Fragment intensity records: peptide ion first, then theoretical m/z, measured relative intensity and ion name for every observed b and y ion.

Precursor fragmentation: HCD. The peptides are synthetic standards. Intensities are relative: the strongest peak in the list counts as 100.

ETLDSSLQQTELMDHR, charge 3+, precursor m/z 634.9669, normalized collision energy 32
175.119 21 y1
231.098 17 b2
312.178 100 y2
336.168 2 y5^2
427.205 18 y3
451.213 3 y7^2
515.243 3 y8^2
558.245 26 y4
579.272 11 y9^2
635.814 14 y10^2
671.329 39 y5
679.330 24 y11^2
722.846 30 y12^2
780.360 31 y13^2
800.372 30 y6
836.902 15 y14^2
901.420 58 y7
1029.478 50 y8
1157.537 28 y9
1270.621 3 y10

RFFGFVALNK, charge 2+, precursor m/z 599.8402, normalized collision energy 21
147.113 29 y1
261.156 59 y2
374.240 8 y3
413.224 9 b7^2
445.277 20 y4
655.335 9 b5
754.404 34 b6
825.441 50 b7
938.525 100 b8
1052.568 48 b9

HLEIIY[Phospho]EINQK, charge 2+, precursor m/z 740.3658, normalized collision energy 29
147.113 25 y1
251.150 100 b2
275.171 7 y2
380.193 25 b3
389.214 26 y3
493.277 23 b4
502.298 8 y4
606.361 9 b5
874.371 26 y6
978.433 31 b7
987.455 22 y7
1091.517 20 b8
1100.539 44 y8
1205.560 21 b9
1229.581 72 y9
1342.665 28 y10